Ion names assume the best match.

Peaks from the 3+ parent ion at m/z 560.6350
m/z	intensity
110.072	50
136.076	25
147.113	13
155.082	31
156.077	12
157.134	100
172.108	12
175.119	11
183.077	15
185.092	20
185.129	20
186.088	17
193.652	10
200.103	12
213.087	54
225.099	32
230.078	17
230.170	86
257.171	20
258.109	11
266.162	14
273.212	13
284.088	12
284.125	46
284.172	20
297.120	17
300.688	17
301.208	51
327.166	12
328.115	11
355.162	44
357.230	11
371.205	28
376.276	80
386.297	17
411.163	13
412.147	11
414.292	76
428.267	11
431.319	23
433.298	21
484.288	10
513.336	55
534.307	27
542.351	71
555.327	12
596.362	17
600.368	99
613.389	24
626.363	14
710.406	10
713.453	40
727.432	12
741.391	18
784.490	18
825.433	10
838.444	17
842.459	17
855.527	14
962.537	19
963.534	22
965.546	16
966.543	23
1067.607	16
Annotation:
mz,ion
376.276,y1 +K[TMT6plex]
513.336,y2 +H
257.171,y2²⁺
600.368,y3 +S
300.688,y3²⁺
713.453,y4 +I
357.230,y4²⁺
784.490,y5 +A
855.527,y6 +A
428.267,y6²⁺
1067.607,y8 +PD
534.307,y8²⁺
185.129,b2 +AI
157.134,a2
258.109,DAA internal
284.125,PDA internal
328.115,DPD internal
355.162,PDAA internal
110.072,immonium H
230.170,whole tag
Peptide: AIQANDPDAAISHK[TMT6plex]
Conf.: near certain
Matched intensity: 46%
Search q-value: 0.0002
Source protein: Leucine-rich PPR motif-containing protein, mitochondrial (bsf, Q9VJ86)
Protein positions: 1078-1091

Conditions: Sample species: Drosophila melanogaster. Conditions of this sample: extract: iPOND streptavidin pull-down of EdU-labelled nascent chromatin; multiplexed conditions: EdU pulse and thymidine chase replicates. Proteolysis was carried out with trypsin. Precursors were fragmented using HCD.